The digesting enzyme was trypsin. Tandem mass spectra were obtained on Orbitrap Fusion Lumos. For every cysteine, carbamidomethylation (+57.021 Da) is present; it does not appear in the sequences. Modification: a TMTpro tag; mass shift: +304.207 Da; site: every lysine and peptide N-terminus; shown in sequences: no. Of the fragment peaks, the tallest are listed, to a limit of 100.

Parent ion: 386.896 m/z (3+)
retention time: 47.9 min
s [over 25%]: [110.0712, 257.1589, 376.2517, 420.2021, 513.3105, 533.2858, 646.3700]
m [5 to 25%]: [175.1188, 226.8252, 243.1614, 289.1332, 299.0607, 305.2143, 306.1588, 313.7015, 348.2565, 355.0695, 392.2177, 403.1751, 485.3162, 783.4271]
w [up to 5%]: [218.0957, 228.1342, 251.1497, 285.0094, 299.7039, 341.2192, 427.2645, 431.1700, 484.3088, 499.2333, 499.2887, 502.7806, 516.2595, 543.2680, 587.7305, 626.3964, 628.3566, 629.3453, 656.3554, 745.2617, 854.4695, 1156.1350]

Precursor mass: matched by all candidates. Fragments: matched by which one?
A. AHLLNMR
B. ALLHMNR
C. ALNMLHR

A.

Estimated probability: 0.99
Ion assignments:
110.0712,Imm-H
175.1188,y1
228.1342,int LN
251.1497,int HL
257.1589,b2++
289.1332,y2-NH3
305.2143,tag ion
306.1588,y2
313.7015,b3++
341.2192,int LLN
348.2565,a1
376.2517,b1
392.2177,y6++
403.1751,y3-NH3
420.2021,y3
427.2645,b5++
485.3162,a2
513.3105,b2
516.2595,y4-NH3
533.2858,y4
626.3964,b3
629.3453,y5-NH3
646.3700,y5
783.4271,y6